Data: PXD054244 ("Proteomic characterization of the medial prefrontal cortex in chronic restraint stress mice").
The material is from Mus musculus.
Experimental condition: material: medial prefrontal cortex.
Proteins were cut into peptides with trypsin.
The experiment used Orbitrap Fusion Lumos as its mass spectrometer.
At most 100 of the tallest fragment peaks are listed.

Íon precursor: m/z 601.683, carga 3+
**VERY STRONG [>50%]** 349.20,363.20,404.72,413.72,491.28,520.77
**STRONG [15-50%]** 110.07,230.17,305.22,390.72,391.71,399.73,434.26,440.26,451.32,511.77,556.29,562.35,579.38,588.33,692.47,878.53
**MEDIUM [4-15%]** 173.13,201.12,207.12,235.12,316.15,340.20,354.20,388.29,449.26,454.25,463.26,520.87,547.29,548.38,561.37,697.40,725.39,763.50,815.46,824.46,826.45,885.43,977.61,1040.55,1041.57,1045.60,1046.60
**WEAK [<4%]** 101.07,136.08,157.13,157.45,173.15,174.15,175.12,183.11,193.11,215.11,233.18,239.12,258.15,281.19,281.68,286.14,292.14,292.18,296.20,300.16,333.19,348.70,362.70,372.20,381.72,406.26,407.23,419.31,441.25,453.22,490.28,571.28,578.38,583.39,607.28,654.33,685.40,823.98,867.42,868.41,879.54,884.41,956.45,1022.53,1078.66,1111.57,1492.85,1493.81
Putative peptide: [TMTpro]-EGPHTVDAIQK[TMTpro]
Conf.: 99%
Mods: a TMTpro tag on the N-terminus and a TMTpro tag on K11
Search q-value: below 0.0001
Source protein: Dystrophin (Dmd, P11531)
Location: 2601-2611
Protein's organism: Mus musculus
Neutral mass: 1802.027 Da
Annotated peaks: 101.07 is imm(Q), 110.07 is imm(H), 173.13 is TV-CO internal, 183.11 is TV-H2O internal, 201.12 is TV internal, 207.12 is PH-CO internal, 215.11 is VD internal, 235.12 is PH internal, 239.12 is HT internal, 281.68 is y2-NH3²⁺, 286.14 is VDA internal, 292.14 is GPH internal, 305.22 is cleaved tag, 316.15 is TVD internal, 354.20 is b4-H2O²⁺, 363.20 is b4²⁺, 404.72 is b5-H2O²⁺, 406.26 is a1, 413.72 is b5²⁺, 434.26 is b1, 451.32 is y1, 454.25 is b6-H2O²⁺, 463.26 is b6²⁺, 491.28 is b2, 511.77 is b7-H2O²⁺, 520.77 is b7²⁺, 547.29 is b8-H2O²⁺, 556.29 is b8²⁺, 561.37 is y2-H2O, 562.35 is y2-NH3, 579.38 is y2, 588.33 is b3, 685.40 is y10²⁺, 692.47 is y3, 697.40 is a4, 725.39 is b4, 763.50 is y4, 826.45 is b5, 878.53 is y5, 977.61 is y6, 1022.53 is b7-H2O, 1040.55 is b7, 1078.66 is y7, 1111.57 is b8